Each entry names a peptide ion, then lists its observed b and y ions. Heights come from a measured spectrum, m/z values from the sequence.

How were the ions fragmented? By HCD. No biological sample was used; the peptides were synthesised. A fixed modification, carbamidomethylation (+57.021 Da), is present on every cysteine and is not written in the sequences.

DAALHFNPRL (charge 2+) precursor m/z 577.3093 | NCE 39
132.102	0.02 = y1
187.071	0.82 = b2
258.108	0.61 = b3
288.203	0.02 = y2
371.193	0.03 = b4
385.256	0.24 = y3
392.217	0.62 = y6(2+)
448.759	0.06 = y7(2+)
484.277	0.05 = y8(2+)
499.299	0.33 = y4
508.251	0.09 = b5
511.762	0.02 = b9(2+)
519.796	0.03 = y9(2+)
646.367	1.00 = y5
655.320	0.03 = b6
769.363	0.02 = b7
783.426	0.91 = y6
896.510	0.19 = y7
967.547	0.09 = y8

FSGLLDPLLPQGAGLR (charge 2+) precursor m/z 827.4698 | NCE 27
175.119	0.04 = y1
235.108	0.04 = b2
292.129	0.10 = b3
405.213	0.10 = b4
473.283	0.04 = y5
511.311	0.07 = y10(2+)
518.297	0.07 = b5
633.324	0.15 = b6
698.394	0.55 = y7
710.420	0.06 = y14(2+)
811.478	0.11 = y8
843.461	0.09 = b8
924.562	0.05 = y9
956.545	0.11 = b9
1021.615	1.00 = y10
1136.642	0.45 = y11
1249.726	0.26 = y12

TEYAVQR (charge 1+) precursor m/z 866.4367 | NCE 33
175.119	0.82 = y1
231.098	0.43 = b2
303.178	0.12 = y2
394.161	0.89 = b3
465.198	1.00 = b4
564.266	0.24 = b5
636.346	0.92 = y5

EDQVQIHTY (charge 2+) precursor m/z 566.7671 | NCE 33
182.081	0.27 = y1
245.077	0.09 = b2
283.129	0.21 = y2
373.135	0.30 = b3
420.188	1.00 = y3
472.204	0.06 = b4
533.272	0.33 = y4
661.330	0.52 = y5
760.399	0.45 = y6
888.457	0.09 = y7
1003.484	0.09 = y8

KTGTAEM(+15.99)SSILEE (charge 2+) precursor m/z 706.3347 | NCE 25
148.060	0.37 = y1
277.103	0.50 = y2
388.219	0.04 = b4
390.187	0.37 = y3
455.203	0.06 = b9(2+)
459.256	0.06 = b5
511.745	0.13 = b10(2+)
568.287	0.21 = b11(2+)
588.299	0.12 = b6
632.808	0.37 = b12(2+)
677.335	0.06 = y6
735.334	0.06 = b7
822.366	0.06 = b8
824.371	0.04 = y7
909.398	0.19 = b9
1022.482	1.00 = b10
1135.566	0.92 = b11
1264.609	0.17 = b12

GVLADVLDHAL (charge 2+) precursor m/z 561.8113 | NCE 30
157.097	0.50 = b2
270.181	0.70 = b3
340.198	0.30 = y3
341.218	0.11 = b4
455.225	0.26 = y4
483.766	0.13 = y9(2+)
496.264	0.91 = b10(2+)
568.309	0.39 = y5
667.377	0.30 = y6
782.404	0.82 = y7
853.441	1.00 = y8
966.525	0.44 = y9

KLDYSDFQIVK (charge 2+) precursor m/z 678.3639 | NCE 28
147.113	0.63 = y1
242.186	0.40 = b2
246.181	0.81 = y2
357.213	0.44 = b3
359.265	0.23 = y3
435.206	0.09 = b7(2+)
487.324	0.09 = y4
499.235	0.23 = b8(2+)
520.277	0.12 = b4
555.777	0.07 = b9(2+)
605.311	0.02 = b10(2+)
607.309	0.05 = b5
634.392	0.40 = y5
722.336	0.37 = b6
749.419	0.12 = y6
836.451	0.37 = y7
869.404	0.23 = b7
997.463	0.51 = b8
999.515	0.42 = y8
1110.547	0.47 = b9
1114.542	1.00 = y9
1209.615	0.14 = b10
1227.626	0.40 = y10

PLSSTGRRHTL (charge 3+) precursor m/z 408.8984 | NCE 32
211.144	0.03 = b2
233.150	0.02 = y2
370.208	0.02 = y3
420.744	0.01 = y7(2+)
464.260	0.04 = y8(2+)
507.776	1.00 = y9(2+)
547.297	0.02 = b10(2+)
564.318	0.94 = y10(2+)

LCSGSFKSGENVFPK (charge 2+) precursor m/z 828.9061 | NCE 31
147.113	0.12 = y1
244.166	1.00 = y2
274.122	0.14 = b2
361.154	0.03 = b3
391.234	0.23 = y3
505.208	0.03 = b5
584.259	0.07 = b11(2+)
604.345	0.04 = y5
633.793	0.04 = b12(2+)
648.833	0.03 = y12(2+)
652.276	0.03 = b6
692.349	0.15 = y13(2+)
707.327	0.02 = b13(2+)
755.853	0.03 = b14(2+)
772.364	0.21 = y14(2+)
780.371	0.07 = b7
790.409	0.06 = y7
867.403	0.05 = b8
877.441	0.19 = y8
1005.536	0.12 = y9
1053.467	0.06 = b10
1152.605	0.08 = y10
1167.510	0.10 = b11
1239.637	0.05 = y11
1266.578	0.13 = b12
1296.658	0.05 = y12
1383.690	0.18 = y13
1413.647	0.24 = b13

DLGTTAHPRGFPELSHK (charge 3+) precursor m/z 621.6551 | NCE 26
147.113	0.02 = y1
229.118	0.16 = b2
284.172	0.02 = y2
286.140	0.05 = b3
387.187	0.03 = b4
484.288	0.01 = y4
559.272	0.01 = b6
584.317	0.14 = y10(2+)
652.847	0.09 = y11(2+)
688.365	0.11 = y12(2+)
690.339	0.01 = b13(2+)
696.331	0.03 = b7
710.383	0.02 = y6
738.889	0.24 = y13(2+)
789.413	0.15 = y14(2+)
790.397	0.06 = b15(2+)
817.924	1.00 = y15(2+)
858.926	0.03 = b16(2+)

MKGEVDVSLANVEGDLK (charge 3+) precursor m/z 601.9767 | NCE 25
147.113	0.06 = y1
260.143	0.04 = b2
260.197	0.14 = y2
330.682	0.01 = y6(2+)
375.224	0.02 = y3
380.189	0.04 = b7(2+)
387.703	0.07 = y7(2+)
423.222	0.10 = y8(2+)
423.705	0.15 = b8(2+)
432.245	0.23 = y4
446.207	0.03 = b4
479.764	0.08 = y9(2+)
480.247	0.11 = b9(2+)
515.766	0.09 = b10(2+)
523.280	0.05 = y10(2+)
545.275	0.06 = b5
561.288	0.70 = y5
572.787	0.16 = b11(2+)
622.321	0.07 = b12(2+)
660.356	0.34 = y6
686.842	0.01 = b13(2+)
759.371	0.26 = b7
772.867	0.03 = b15(2+)
774.399	1.00 = y7
829.409	0.19 = b16(2+)
845.436	0.90 = y8
846.403	0.72 = b8
958.520	0.16 = y9
959.487	0.36 = b9
1030.524	0.17 = b10
1045.552	0.14 = y10
1144.567	0.13 = b11

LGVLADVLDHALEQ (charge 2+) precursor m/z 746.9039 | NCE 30
147.076	0.75 = y1
171.113	0.21 = b2
270.181	1.00 = b3
276.119	0.15 = y2
383.265	0.10 = b4
569.329	0.08 = b6
597.299	0.15 = y5
712.326	0.18 = y6
825.410	0.29 = y7
924.479	0.21 = y8
1033.568	0.07 = b10
1039.505	0.50 = y9
1104.605	0.31 = b11
1110.543	0.69 = y10
1217.689	0.40 = b12
1223.627	0.37 = y11
1346.731	0.29 = b13

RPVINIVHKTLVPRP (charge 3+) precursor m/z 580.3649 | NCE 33
116.071	0.02 = y1
290.682	0.01 = b5(2+)
369.224	0.03 = y3
396.758	0.01 = b7(2+)
405.763	0.04 = y7(2+)
465.288	0.07 = b8(2+)
468.293	0.03 = y4
474.293	0.12 = y8(2+)
529.335	0.18 = b9(2+)
579.859	0.05 = b10(2+)
580.357	1.00 = b5
581.377	0.08 = y5
636.401	0.02 = b11(2+)
682.425	0.25 = y6
685.935	0.02 = b12(2+)
693.441	0.09 = b6
791.993	0.03 = y14(2+)
792.509	0.19 = b7
810.520	0.14 = y7
929.568	0.05 = b8
947.578	0.08 = y8
1046.647	0.01 = y9

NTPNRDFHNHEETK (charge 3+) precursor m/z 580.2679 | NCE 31
147.113	0.10 = y1
216.098	0.12 = b2
248.160	0.26 = y2
379.177	0.04 = y6(2+)
491.728	0.06 = b8(2+)
506.246	0.05 = y4
521.241	0.23 = y8(2+)
617.279	0.04 = b10(2+)
643.305	0.05 = y5
681.800	0.07 = b11(2+)
698.322	0.28 = b6
713.827	0.04 = y11(2+)
746.322	0.30 = b12(2+)
757.348	0.12 = y6
762.353	1.00 = y12(2+)
812.877	0.06 = y13(2+)
845.390	0.04 = b7